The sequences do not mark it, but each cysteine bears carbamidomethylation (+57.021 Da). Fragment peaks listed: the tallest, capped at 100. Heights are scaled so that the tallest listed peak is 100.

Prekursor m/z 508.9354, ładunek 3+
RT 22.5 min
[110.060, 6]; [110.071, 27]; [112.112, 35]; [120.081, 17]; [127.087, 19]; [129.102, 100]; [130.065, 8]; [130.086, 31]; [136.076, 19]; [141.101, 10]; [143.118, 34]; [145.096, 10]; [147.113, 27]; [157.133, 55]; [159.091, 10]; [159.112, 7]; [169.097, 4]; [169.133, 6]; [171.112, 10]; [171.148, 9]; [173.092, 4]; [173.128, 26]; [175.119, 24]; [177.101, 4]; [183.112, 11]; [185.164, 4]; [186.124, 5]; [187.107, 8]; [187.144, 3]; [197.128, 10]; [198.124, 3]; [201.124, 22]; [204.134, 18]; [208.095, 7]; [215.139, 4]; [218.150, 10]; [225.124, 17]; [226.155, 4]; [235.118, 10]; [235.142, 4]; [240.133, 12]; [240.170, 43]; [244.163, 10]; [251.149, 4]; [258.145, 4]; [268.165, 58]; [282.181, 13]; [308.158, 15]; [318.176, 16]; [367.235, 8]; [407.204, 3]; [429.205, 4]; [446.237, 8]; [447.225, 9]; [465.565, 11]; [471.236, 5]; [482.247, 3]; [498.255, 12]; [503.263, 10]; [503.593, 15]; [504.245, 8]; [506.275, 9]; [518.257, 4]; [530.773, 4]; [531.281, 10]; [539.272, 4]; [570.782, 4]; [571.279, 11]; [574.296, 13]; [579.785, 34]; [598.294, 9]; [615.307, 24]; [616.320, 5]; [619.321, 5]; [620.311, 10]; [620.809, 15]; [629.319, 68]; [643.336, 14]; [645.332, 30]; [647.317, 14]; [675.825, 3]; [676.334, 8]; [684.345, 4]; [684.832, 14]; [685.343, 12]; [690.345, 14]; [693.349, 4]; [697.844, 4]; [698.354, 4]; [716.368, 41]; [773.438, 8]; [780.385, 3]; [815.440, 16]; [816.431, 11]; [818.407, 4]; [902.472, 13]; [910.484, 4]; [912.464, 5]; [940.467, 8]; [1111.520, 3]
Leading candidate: (+26.02)-IQVYSRHPAENGK (confidence 0.90)
Mods: an acetaldehyde adduct on the N-terminus | Calculated monoisotopic mass: 1523.7845 Da | Intensity explained: 51% | Organism: Homo sapiens | Measured neutral mass: 1523.784 Da | Order not shown by the fragments: S5-R6
Fragment matches: 147.113 (y1), 204.134 (y2), 318.176 (y3), 447.225 (y4), 518.257 (y5), 615.307 (y6), 308.158 (y6++), 498.255 (y9++), 579.785 (y10++), 629.319 (y11++), 693.349 (y12++), 268.165 (b2), 367.235 (b3), 773.438 (b6), 910.484 (b7), 129.102 (y1-H2O), 130.086 (y1-NH3), 186.124 (y2-H2O), 187.107 (y2-NH3), 429.205 (y4-H2O), 570.782 (y10-H2O++), 571.279 (y10-NH3++), 620.311 (y11-H2O++), 620.809 (y11-NH3++), 684.345 (y12-H2O++), 684.832 (y12-NH3++), 531.281 (b9-NH3++), 112.112 (a1), 240.170 (a2), 503.263 (prec-NH3+++), 141.101 (int PA-CO), 169.097 (int PA), 235.118 (int HP), 407.204 (int YSR), 506.275 (int VYSR), 110.071 (immonium H), 136.076 (immonium Y), 503.593 (prec-NH3+++ isotope)

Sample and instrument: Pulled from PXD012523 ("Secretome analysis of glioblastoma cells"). Sampled organism(s): Homo sapiens. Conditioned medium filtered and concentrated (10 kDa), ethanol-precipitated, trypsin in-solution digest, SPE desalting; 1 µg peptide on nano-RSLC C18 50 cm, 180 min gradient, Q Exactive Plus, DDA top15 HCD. Experimental condition: strain: LN308 glioblastoma cell line; material: conditioned medium (secretome); medium: serum-free DMEM; extract: ethanol-precipitated proteins, tryptic digest. Protease for the digest: trypsin. Fragmentation used: HCD.